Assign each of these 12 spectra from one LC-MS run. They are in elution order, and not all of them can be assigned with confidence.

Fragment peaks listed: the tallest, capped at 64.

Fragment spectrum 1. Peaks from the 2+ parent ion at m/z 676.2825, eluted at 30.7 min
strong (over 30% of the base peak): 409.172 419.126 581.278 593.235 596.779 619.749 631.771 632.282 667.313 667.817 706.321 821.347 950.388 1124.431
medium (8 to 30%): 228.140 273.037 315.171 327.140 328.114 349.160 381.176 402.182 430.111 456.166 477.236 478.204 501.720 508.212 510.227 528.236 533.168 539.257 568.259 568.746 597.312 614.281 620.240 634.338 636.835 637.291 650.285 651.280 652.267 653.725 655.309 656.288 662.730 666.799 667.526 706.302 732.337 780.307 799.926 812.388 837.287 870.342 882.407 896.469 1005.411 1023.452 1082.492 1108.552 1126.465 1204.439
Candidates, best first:
1. LNC[Propionamide]EDIDEC[Propionamide]R | 99%
PTMs: propionamide on C3 and propionamide on C9 | Formula: C52H86N16O22S2 | Precursor mass error: -2.9 ppm | Share of listed intensity explained: 27% | From protein: EGF-containing fibulin-like extracellular matrix protein 1 (EFEMP1, Q12805) | Protein positions: 290-299 | Protein's organism: Homo sapiens | Observed mass: 1350.550 Da
Fragment assignments: 593.24 y4, 950.39 y7, 821.35 y6, 1124.43 y8, 419.13 internal C[Propionamide]ED, 706.32 y5, 619.75 y9 2+, 478.20 y3, 533.17 internal NC[Propionamide]ED, 402.18 b3

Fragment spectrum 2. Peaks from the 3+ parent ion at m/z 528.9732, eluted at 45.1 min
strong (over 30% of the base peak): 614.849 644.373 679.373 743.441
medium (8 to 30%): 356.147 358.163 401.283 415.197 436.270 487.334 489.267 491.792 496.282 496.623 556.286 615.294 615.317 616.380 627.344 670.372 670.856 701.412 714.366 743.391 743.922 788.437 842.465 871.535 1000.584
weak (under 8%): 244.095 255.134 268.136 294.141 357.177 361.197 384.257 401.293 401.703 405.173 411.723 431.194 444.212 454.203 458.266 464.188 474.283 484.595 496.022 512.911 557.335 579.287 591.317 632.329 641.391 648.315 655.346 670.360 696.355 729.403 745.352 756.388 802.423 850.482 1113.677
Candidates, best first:
1. VKEDLEKVNEILR | 99%
PTMs: none | Formula: C69H121N19O23 | Precursor mass error: +6.0 ppm | Share of listed intensity explained: 57% | From protein: Ankyrin-2 (ANK2, Q01484) | Protein positions: 1555-1567 | Protein's organism: Homo sapiens | Observed mass: 1583.898 Da
Fragment assignments: 743.44 y6, 644.37 y5, 679.37 y11 2+, 614.85 y10 2+, 871.54 y7, 1000.58 y8, 670.86 y11-NH3 2+, 401.28 y3, 714.37 b6, 491.79 y8-H2O 2+, 627.34 y5-NH3, 436.27 y7 2+, 358.16 internal EDL, 842.47 b7, 557.34 y9 2+, 357.18 internal NEI, 1113.68 y9, 670.36 y11-H2O 2+, 696.36 b6-H2O, 384.26 y3-NH3, 244.10 internal NE

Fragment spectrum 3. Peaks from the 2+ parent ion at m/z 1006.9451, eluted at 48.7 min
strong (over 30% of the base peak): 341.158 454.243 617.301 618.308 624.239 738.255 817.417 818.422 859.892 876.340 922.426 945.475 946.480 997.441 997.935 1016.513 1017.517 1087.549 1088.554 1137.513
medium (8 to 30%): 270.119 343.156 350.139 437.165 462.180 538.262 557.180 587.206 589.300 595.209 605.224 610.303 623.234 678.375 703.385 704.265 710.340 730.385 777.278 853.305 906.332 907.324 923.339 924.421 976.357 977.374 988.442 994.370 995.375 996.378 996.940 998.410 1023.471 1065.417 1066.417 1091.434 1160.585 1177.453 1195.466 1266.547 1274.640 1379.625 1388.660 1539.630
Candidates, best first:
1. TADDGC[Propionamide]LENTPDTAEFSR | 90%
PTMs: propionamide on C6 | Formula: C81H125N23O35S | Precursor mass error: +16.3 ppm | Share of listed intensity explained: 17% | From protein: Neuroendocrine protein 7B2 (SCG5, P05408) | Protein positions: 125-142 | Protein's organism: Homo sapiens | Observed mass: 2011.876 Da
Fragment assignments: 997.94 parent-H2O 2+, 922.43 y8, 876.34 b8, 1137.51 y10, 538.26 y4, 1023.47 y9, 1379.63 y12, 1091.43 b10, 998.41 parent-NH3 2+, 710.34 y6, 1266.55 y11

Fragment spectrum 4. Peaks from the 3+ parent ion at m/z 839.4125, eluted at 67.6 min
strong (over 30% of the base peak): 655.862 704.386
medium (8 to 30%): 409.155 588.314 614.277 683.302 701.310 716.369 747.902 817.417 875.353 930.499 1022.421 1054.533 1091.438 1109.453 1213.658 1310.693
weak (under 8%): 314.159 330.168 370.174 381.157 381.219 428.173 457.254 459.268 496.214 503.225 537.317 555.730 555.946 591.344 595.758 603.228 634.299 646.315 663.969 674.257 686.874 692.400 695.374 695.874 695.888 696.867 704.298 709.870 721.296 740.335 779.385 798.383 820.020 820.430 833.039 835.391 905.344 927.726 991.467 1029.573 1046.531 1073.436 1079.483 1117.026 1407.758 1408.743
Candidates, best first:
1. SFC[Propionamide]PGGTDSVSPPPSVITQENLGR | 99%
PTMs: propionamide on C3 | Formula: C107H170N30O38S | Precursor mass error: +5.7 ppm | Share of listed intensity explained: 61% | From protein: (E3-independent) E2 ubiquitin-conjugating enzyme (UBE2O, Q9C0C9) | Protein positions: 312-335 | Protein's organism: Homo sapiens | Observed mass: 2515.216 Da
Fragment assignments: 704.39 y13 2+, 655.86 y12 2+, 409.16 b3, 747.90 y14 2+, 817.42 y7, 1109.45 b11, 930.50 y8, 1091.44 b11-H2O, 1022.42 b10, 716.37 y6, 1054.53 y21 2+, 1310.69 y12, 588.31 y5, 1213.66 y11, 721.30 b7, 1407.76 y13, 1029.57 y9, 695.87 y13-NH3 2+, 459.27 y4, 905.34 b9-H2O, 695.37 y13-H2O 2+, 381.16 a3

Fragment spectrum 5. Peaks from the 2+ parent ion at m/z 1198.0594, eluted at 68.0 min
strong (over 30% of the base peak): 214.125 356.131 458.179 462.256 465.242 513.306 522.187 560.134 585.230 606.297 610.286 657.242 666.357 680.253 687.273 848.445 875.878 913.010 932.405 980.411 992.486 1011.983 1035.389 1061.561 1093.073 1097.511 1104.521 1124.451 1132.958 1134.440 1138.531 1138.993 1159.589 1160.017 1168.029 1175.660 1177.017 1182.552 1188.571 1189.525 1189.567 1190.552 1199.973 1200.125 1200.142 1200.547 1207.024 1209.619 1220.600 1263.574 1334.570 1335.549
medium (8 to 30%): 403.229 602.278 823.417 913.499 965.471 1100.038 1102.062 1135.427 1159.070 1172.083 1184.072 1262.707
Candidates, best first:
1. STGKPTLYNVSLVM[Oxidation]SDTAGTC[Propionamide]Y | 90%
PTMs: oxidation on M14 and propionamide on C21 | Formula: C102H163N25O37S2 | Precursor mass error: -1.7 ppm | Share of listed intensity explained: 21% | From protein: Immunoglobulin mu heavy chain (P0DOX6) | Protein positions: 555-576 | Protein's organism: Homo sapiens | Observed mass: 2394.104 Da
Fragment assignments: 356.13 y2, 1189.57 parent-NH3 2+, 585.23 y5, 848.45 b8, 1061.56 b10, 1011.98 b20-NH3 2+, 1334.57 y12, 1134.44 y10, 1035.39 y9

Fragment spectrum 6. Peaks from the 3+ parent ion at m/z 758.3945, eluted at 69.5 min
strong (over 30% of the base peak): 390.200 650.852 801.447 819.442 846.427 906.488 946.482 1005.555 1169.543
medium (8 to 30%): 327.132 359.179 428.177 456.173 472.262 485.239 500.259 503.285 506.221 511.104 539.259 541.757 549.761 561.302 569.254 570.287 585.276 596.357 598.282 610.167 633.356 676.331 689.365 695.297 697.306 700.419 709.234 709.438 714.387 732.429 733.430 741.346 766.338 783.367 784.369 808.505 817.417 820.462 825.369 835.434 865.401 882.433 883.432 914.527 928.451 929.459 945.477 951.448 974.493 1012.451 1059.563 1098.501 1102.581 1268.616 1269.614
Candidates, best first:
1. QVPGGAFPGASAMPRAAGM[Oxidation]VGLSK | 30%
2. QVPGGAFPGASAM[Oxidation]PRAAGMVGLSK | 15%
3. MNFSKGC[Propionamide]PPVFNTLRSLYK | 5%
4. none of these | 50%
Observed mass: 2272.162 Da
Fragment assignments (top candidate): 1005.56 y10, 946.48 y20 2+, 689.37 y7-H2O, 503.29 y10 2+, 1268.62 b14

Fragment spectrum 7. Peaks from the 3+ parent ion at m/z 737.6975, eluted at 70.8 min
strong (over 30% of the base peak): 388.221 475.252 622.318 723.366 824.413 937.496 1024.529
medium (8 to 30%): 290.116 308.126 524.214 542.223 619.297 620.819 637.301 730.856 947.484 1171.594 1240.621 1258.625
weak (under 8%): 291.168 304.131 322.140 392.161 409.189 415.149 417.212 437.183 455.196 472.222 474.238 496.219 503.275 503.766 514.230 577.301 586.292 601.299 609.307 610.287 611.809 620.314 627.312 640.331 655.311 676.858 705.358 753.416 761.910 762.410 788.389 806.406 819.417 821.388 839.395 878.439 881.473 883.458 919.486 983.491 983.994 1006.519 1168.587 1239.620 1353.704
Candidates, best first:
1. AC[Propionamide]AEQDGILASAEQLHAAWR | 90%
PTMs: propionamide on C2 | Formula: C94H147N29O31S | Precursor mass error: +7.6 ppm | Share of listed intensity explained: 11% | From protein: Hyaluronan and proteoglycan link protein 4 (HAPLN4, Q86UW8) | Protein positions: 184-203 | Protein's organism: Homo sapiens | Observed mass: 2210.071 Da
Fragment assignments: 1168.59 y10, 983.99 y18 2+ isotope, 620.31 y11 2+, 753.42 y6, 676.86 y12 2+, 611.81 y11-NH3 2+, 640.33 y5, 883.46 y16 2+, 762.41 y14 2+ isotope, 881.47 y7, 983.49 y18 2+, 761.91 y14 2+, 503.28 y4, 819.42 y15 2+, 1239.62 y11

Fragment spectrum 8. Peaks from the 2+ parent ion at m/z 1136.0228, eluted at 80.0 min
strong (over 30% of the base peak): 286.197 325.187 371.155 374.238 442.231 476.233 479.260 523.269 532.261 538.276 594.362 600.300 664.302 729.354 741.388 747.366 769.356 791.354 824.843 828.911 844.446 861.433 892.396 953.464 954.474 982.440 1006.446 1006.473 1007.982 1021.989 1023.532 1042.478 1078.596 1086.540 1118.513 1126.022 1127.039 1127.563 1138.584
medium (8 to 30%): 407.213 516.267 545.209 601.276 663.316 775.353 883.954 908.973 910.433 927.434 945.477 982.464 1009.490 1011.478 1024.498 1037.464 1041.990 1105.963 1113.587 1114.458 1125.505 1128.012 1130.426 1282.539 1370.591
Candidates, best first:
1. TSAPSGVFLENMGGPYC[Propionamide]QWR | 90%
PTMs: propionamide on C17 | Formula: C100H147N27O30S2 | Precursor mass error: +2.7 ppm | Share of listed intensity explained: 15% | From protein: Contactin-associated protein 1 (CNTNAP1, P78357) | Protein positions: 815-834 | Protein's organism: Homo sapiens | Observed mass: 2270.031 Da
Fragment assignments: 600.30 b7, 1006.47 y17 2+, 729.35 b8-H2O, 747.37 b8, 1282.54 y10, 1041.99 y18 2+, 1037.46 y8, 663.32 y4

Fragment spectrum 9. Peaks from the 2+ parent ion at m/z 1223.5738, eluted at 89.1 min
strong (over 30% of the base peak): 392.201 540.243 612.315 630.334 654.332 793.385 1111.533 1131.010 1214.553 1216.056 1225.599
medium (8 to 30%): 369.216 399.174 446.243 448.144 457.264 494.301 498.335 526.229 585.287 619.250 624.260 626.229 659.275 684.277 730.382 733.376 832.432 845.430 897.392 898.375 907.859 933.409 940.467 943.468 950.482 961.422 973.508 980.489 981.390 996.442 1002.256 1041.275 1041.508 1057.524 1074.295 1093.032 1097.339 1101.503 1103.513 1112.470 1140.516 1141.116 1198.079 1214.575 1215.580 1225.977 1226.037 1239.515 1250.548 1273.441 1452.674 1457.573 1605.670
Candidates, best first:
1. VSC[Propionamide]LGVTDDGM[Oxidation]AVATGSWDSFLK | 60%
2. none of these | 40%
Observed mass: 2445.133 Da
Fragment assignments: 1214.55 parent-H2O 2+, 1111.53 y10, 630.33 b6, 612.32 b6-H2O, 961.42 b9, 494.30 y4

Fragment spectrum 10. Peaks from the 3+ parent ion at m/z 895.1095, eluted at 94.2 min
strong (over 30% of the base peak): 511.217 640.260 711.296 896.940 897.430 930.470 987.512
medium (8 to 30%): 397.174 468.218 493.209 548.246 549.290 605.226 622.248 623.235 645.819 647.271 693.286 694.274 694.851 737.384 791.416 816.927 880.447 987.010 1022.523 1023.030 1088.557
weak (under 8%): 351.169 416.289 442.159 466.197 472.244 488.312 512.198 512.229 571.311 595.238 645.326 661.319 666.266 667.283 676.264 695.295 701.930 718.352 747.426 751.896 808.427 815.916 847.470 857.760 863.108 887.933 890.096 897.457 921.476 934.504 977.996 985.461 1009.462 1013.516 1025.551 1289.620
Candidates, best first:
1. [Gln->pyro-Glu]-QLGDNEAITQEIVGC[Propionamide]AHLENYALK | 90%
PTMs: cyclisation to pyroglutamate on the N-terminus and propionamide on C15 | Formula: C116H183N31O40S | Precursor mass error: +4.0 ppm | Share of listed intensity explained: 52% | From protein: Vacuolar protein sorting-associated protein VTA1 homolog (VTA1, Q9NP79) | Protein positions: 73-96 | Protein's organism: Homo sapiens | Observed mass: 2682.307 Da
Fragment assignments: 640.26 b6, 930.47 y16 2+, 987.51 y8, 711.30 b7, 511.22 b5, 987.01 y17 2+, 694.27 b7-NH3, 693.29 b7-H2O, 737.38 y6, 622.25 b6-H2O, 623.24 b6-NH3, 1022.52 y18 2+, 694.85 y12 2+, 397.17 b4, 493.21 b5-H2O, 921.48 y16-H2O 2+, 815.92 y14 2+, 1289.62 y11, 1013.52 y18-H2O 2+, 978.00 y17-H2O 2+, 645.33 y11 2+

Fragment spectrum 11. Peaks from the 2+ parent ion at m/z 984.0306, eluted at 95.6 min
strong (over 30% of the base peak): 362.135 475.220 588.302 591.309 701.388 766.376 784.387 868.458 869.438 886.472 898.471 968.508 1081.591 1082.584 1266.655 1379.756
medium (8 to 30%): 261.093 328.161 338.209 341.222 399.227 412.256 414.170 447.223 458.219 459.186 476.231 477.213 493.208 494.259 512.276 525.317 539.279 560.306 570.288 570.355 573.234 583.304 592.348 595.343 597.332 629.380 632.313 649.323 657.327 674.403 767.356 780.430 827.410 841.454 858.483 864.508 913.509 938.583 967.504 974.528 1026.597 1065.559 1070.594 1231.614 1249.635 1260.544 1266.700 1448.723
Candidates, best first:
1. TMELLINAIAINSAYTTK | 99%
PTMs: none | Formula: C87H147N21O28S | Precursor mass error: +1.1 ppm | Share of listed intensity explained: 49% | From protein: Plasma membrane calcium-transporting ATPase 2 (ATP2B2, Q01814) | Protein positions: 534-551 | Protein's organism: Homo sapiens | Observed mass: 1966.047 Da
Fragment assignments: 1081.59 y10, 588.30 b5, 475.22 b4, 1266.66 y12, 784.39 y7, 968.51 y9, 362.14 b3, 701.39 b6, 766.38 y7-H2O, 868.46 b8-H2O, 886.47 b8, 869.44 b8-NH3, 1379.76 y13, 512.28 y4, 261.09 internal ME, 858.48 a8, 1070.59 b10, 412.26 internal LINA, 570.29 b5-H2O, 583.30 y5, 1249.64 y12-NH3, 767.36 y7-NH3, 494.26 y4-H2O

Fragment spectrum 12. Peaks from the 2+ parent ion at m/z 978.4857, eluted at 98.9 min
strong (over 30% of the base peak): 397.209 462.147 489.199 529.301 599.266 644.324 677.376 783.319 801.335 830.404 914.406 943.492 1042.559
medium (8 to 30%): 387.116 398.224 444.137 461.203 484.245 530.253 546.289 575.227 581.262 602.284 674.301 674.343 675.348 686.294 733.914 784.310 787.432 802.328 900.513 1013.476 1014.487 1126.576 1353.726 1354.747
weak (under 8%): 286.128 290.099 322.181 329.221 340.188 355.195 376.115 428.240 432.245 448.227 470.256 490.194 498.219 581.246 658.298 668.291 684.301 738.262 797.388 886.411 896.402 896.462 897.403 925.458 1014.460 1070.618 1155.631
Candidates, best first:
1. NRSC[Propionamide]AAELPLVPC[Propionamide]NQAK | 55%
2. none of these | 45%
Observed mass: 1954.957 Da
Fragment assignments: 943.49 y8, 830.40 y7, 677.38 y12 2+, 1353.73 y12, 1014.49 b9 isotope, 674.30 b6, 1013.48 b9, 1126.58 b10, 340.19 internal ELP, 797.39 b14-NH3 2+

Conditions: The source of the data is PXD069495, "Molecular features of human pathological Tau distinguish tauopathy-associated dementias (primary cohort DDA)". The sample was prepared from Homo sapiens. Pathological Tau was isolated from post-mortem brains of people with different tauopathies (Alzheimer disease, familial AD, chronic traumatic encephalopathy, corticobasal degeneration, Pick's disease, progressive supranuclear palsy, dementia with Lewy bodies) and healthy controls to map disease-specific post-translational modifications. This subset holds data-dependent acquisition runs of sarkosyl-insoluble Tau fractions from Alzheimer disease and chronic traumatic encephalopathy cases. Experimental condition: material: cerebral cortex; clinical group: Alzheimer disease; extract: sarkosyl-insoluble fraction. The digestion used trypsin. Instrument: timsTOF Pro.